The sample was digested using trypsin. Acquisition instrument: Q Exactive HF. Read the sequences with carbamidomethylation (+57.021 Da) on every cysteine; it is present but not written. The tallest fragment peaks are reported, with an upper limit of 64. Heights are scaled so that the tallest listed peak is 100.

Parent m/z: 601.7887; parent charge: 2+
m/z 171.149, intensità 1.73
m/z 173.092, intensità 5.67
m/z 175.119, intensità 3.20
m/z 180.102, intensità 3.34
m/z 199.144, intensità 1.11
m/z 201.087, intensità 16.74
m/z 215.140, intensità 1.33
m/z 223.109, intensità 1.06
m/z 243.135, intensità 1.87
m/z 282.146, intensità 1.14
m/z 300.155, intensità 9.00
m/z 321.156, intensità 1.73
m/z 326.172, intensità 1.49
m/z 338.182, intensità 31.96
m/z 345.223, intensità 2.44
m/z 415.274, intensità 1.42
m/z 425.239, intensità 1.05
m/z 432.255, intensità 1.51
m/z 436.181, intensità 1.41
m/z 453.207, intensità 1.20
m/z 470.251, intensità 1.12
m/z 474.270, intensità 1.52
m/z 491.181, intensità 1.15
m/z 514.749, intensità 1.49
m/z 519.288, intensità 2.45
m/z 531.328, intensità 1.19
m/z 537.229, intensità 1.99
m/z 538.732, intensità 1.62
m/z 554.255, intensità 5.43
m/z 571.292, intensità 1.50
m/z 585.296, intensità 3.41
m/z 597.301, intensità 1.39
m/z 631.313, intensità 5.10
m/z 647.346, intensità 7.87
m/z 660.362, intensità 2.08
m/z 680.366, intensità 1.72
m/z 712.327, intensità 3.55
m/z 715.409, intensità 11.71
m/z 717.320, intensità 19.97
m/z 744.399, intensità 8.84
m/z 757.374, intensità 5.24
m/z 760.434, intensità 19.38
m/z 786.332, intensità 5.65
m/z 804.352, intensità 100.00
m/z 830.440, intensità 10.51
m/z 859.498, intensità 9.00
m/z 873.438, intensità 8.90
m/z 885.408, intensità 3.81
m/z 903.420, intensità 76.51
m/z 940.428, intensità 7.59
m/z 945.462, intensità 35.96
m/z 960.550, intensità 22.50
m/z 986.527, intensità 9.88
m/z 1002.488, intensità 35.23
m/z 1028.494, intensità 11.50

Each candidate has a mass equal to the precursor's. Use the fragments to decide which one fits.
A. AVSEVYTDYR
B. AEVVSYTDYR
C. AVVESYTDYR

AEVVSYTDYR, candidate B.

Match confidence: 0.99
Marked peaks:
mz,ion
175.119,y1
338.182,y2
453.207,y3
554.255,y4
717.320,y5
804.352,y6
903.420,y7
1002.488,y8
201.087,b2
300.155,b3
321.156,y2-NH3
436.181,y3-NH3
537.229,y4-NH3
885.408,y7-H2O
282.146,b3-H2O
631.313,b6-H2O
173.092,a2
171.149,int VV-CO
199.144,int VV